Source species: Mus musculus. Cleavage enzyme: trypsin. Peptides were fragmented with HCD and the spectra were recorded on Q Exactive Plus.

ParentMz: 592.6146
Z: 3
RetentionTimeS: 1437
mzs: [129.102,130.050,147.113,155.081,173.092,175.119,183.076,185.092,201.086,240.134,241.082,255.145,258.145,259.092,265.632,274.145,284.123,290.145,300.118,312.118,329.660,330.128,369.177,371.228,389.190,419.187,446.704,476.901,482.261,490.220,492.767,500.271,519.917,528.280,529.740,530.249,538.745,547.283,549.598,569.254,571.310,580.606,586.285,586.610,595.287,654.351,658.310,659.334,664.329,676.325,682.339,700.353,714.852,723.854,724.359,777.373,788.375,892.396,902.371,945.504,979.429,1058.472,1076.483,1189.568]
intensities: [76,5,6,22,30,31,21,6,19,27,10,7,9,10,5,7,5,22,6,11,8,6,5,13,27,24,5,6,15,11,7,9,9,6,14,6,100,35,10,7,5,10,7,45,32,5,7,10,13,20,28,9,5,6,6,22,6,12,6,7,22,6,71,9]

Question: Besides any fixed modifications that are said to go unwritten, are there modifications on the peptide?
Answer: No reportable modification.

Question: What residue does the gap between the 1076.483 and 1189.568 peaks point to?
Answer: The two peaks differ by 113.085; this matches leucine or isoleucine (L/I), residue mass 113.084.

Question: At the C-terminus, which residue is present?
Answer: Arginine, written R.

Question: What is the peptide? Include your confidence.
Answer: EAEEKLPSDTEKEDR, very high

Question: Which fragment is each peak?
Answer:
173.092 → a2
175.119 → y1
183.076 → b2-H2O
185.092 → int. PS
201.086 → b2
240.134 → int. EK-H2O
241.082 → int. EE-H2O
258.145 → int. EK
259.092 → int. EE
265.632 → y4-NH3 2+
274.145 → y4 2+
290.145 → y2
300.118 → int. PSD
312.118 → b3-H2O
329.660 → y5-H2O 2+
330.128 → b3
371.228 → int. EKL
389.190 → y6 2+
419.187 → y3
446.704 → y7 2+
490.220 → y8 2+
500.271 → int. EEKL
529.740 → y9-H2O 2+
538.745 → y9 2+
547.283 → y4
549.598 → y14 3+
569.254 → b5-H2O
586.285 → y10-H2O 2+
586.610 → precursor-H2O 3+
595.287 → y10 2+
658.310 → y5-H2O
659.334 → y11 2+
676.325 → y5
682.339 → b6-H2O
700.353 → b6
714.852 → y12-H2O 2+
723.854 → y12 2+
724.359 → y12 2+ iso1
777.373 → y6
788.375 → y13 2+
892.396 → y7
979.429 → y8
1058.472 → y9-H2O
1076.483 → y9
1189.568 → y10